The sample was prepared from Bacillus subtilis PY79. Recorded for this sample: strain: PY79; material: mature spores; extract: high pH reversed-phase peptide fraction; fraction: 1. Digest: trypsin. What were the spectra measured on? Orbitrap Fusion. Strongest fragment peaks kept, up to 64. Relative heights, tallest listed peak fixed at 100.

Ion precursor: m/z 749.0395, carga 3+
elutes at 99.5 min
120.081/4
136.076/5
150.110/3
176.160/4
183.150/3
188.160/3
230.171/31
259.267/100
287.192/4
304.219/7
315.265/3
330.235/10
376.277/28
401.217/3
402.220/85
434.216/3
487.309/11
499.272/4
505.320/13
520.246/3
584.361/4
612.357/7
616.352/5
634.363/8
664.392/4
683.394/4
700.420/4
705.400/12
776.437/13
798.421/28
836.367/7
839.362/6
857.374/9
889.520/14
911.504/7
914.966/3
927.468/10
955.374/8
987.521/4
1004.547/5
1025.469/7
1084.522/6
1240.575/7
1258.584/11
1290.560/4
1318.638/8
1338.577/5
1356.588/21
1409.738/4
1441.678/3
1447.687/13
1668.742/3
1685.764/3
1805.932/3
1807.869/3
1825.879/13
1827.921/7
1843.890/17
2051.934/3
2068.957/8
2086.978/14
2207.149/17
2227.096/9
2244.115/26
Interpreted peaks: nothing assigned
Proposed sequence: unidentified